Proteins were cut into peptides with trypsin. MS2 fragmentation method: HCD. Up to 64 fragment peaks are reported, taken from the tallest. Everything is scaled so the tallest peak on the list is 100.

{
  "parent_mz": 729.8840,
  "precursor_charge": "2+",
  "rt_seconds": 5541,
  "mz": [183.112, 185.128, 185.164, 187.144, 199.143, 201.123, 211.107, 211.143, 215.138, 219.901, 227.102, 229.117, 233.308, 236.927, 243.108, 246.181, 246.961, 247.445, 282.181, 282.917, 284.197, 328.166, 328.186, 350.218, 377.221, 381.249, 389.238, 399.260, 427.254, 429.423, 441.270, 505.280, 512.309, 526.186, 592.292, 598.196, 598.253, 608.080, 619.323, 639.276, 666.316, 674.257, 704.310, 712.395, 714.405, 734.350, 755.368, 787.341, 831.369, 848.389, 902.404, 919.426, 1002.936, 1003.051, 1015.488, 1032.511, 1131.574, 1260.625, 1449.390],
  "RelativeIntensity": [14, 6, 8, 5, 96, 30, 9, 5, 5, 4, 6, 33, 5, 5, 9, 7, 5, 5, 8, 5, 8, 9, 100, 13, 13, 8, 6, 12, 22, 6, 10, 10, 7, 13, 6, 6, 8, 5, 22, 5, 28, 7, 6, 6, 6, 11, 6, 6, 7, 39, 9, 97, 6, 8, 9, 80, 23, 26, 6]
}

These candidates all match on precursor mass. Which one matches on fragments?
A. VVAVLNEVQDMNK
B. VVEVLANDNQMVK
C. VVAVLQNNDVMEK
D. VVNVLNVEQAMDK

Choice B (VVEVLANDNQMVK).

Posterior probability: 0.99
Ions assigned:
- 328.186: b3
- 919.426: y8
- 199.143: b2
- 1032.511: y9
- 848.389: y7
- 229.117: int VE
- 201.123: int VE-CO
- 1260.625: y11
- 1131.574: y10
- 619.323: y5
- 427.254: b4
- 377.221: y3
- 399.260: a4
- 734.350: y6
- 505.280: y4
- 441.270: int VEVL
- 243.108: int NQ
- 1015.488: y9-NH3
- 902.404: y8-NH3
- 211.107: int VE-H2O
- 284.197: int VLA
- 246.181: y2
- 831.369: y7-NH3
- 185.128: int LA